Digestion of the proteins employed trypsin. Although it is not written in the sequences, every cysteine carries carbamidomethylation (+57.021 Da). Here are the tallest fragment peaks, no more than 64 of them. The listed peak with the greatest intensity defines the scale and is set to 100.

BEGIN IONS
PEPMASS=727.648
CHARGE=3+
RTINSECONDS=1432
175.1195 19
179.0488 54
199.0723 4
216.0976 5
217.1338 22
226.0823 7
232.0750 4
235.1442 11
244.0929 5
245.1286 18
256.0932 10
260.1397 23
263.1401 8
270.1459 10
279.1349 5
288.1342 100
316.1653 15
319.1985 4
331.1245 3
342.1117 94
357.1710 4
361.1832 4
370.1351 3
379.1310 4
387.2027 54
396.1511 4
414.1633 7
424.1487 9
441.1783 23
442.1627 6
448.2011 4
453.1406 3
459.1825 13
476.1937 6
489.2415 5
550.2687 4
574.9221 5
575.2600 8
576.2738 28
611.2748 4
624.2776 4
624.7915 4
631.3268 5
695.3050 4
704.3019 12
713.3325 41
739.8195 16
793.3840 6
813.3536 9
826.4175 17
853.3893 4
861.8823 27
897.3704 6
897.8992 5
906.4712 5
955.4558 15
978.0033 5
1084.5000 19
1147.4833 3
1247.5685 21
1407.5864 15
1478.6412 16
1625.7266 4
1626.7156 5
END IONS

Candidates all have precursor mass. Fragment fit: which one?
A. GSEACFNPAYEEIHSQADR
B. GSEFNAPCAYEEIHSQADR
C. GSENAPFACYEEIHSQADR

C: GSENAPFACYEEIHSQADR. Matched ions (b and y): 12 for A, 14 for B and 19 for C.

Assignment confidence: 99%
Identified fragments: 387.2027 (int(APFA)), 713.3325 (y6), 576.2738 (y5), 861.8823 (y14 2+), 441.1783 (b5-H2O), 1247.5685 (y10), 175.1195 (y1), 1084.5000 (y9), 245.1286 (y4 2+), 826.4175 (y7), 739.8195 (y12 2+), 1478.6412 (y12), 955.4558 (y8), 1407.5864 (y11), 316.1653 (int(APF)), 459.1825 (b5), 704.3019 (y11 2+), 256.0932 (b3-H2O), 813.3536 (y13 2+), 476.1937 (int(PFAC)), 442.1627 (b5-NH3), 489.2415 (y4), 361.1832 (y3), 624.2776 (y10 2+), 357.1710 (y6 2+), 695.3050 (y11-H2O 2+), 453.1406 (int(CYE)), 331.1245 (int(SEN)), 370.1351 (b4-H2O)